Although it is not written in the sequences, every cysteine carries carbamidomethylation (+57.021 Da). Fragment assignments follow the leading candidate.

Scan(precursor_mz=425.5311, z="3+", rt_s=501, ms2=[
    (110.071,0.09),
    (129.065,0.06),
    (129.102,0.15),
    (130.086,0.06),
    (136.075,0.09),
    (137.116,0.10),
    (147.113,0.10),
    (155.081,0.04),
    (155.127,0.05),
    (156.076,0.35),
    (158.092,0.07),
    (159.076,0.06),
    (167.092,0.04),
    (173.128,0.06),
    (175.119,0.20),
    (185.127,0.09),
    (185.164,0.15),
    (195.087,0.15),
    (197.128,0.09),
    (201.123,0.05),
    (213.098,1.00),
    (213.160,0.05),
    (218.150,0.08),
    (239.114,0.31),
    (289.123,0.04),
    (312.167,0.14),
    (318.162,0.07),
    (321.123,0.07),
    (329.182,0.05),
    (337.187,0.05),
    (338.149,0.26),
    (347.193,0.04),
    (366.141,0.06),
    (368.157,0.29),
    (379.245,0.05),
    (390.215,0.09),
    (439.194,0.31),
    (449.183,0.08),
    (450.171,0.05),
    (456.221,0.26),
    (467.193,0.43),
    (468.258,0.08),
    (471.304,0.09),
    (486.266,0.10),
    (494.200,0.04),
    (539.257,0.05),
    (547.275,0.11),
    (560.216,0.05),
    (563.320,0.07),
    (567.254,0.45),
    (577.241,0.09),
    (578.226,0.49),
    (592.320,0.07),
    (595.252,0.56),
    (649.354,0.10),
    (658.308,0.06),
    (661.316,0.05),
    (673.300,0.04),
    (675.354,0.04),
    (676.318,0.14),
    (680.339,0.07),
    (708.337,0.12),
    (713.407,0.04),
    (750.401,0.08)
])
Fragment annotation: y1 at 175.119, y2 at 338.149, y3 at 467.193, y4 at 595.252, y5 at 708.337, b2 at 239.114, b3 at 368.157, b4 at 439.194, b5 at 567.254, b6 at 680.339, y1-17 at 158.092, y2-17 at 321.123, y3-18 at 449.183, y3-17 at 450.171, y4-18 at 577.241, y4-17 at 578.226, y4-18(2+) at 289.123, a5 at 539.257, imm. H at 110.071
Rank 1: THEAQIQEM[Dioxidation]R (0.90)
PTMs: dioxidation on M9
Elemental formula: C50H83N17O20S
Calculated mass: 1273.5721 Da
Share of listed intensity explained: 46%
Backbone bonds with an ion: 8 of 9
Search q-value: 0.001
Protein: Myosin-9 (MYH9, P35579)
Residues: 1182-1191
Protein's organism: Homo sapiens
Order taken from the database: T1-H2

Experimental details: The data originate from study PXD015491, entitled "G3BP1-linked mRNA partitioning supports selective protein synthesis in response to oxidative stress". Organism of origin: Homo sapiens. Sample conditions: strain: PC-3; material: cells; extract: streptavidin pull-down of APEX-biotinylated proteins; silac mix: light empty-vector APEX control and heavy APEX-G3BP1. Proteins were proteolysed with trypsin. Fragmentation: HCD; instrument: Orbitrap Fusion Lumos.